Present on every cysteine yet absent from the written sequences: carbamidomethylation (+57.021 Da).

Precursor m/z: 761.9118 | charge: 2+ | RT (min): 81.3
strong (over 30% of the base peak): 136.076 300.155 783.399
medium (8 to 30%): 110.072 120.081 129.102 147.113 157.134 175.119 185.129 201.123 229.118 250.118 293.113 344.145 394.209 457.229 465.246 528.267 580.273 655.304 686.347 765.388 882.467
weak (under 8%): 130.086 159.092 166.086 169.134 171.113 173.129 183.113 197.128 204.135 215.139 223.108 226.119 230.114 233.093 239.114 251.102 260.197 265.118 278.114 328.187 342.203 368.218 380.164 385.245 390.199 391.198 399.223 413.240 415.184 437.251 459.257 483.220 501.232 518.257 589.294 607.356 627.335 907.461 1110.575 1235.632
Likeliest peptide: ALDIDIVPPAQADGK
Match probability: 0.50
Alternative assignments: AIDIDIVPPAQADGK (0.50)
These differ only by I and L, which have the same mass.
Measured neutral mass: 1521.809 Da
Explained peaks (best match): y1+ (147.113), y2+ (204.135), y4+ (390.199), y5+ (518.257), y6+ (589.294), y7+ (686.347), y8+ (783.399), y9+ (882.467), y11+ (1110.575), b2+ (185.129), b3+ (300.155), b4+ (413.240), b5+ (528.267), y1-H2O+ (129.102), y1-NH3+ (130.086), y5-NH3+ (501.232), y8-H2O+ (765.388), a2+ (157.134), a4+ (385.245), int VP-CO (169.134), int VP (197.128), int LD-CO (201.123), int LD (229.118), int DIV (328.187), int LDI (342.203), int DID (344.145), int PPAQ (394.209), int LDID (457.229), int PPAQA (465.246), int PAQAD (483.220), int PPAQAD (580.273)

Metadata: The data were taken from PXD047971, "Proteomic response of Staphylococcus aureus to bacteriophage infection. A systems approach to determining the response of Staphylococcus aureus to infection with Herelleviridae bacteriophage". Sampled organism(s): Staphylococcus aureus. Conditions of this sample: strain: SA191REV (sequence type 239); material: cells; medium: LB. Protease used: trypsin. Instrument | Q Exactive HF.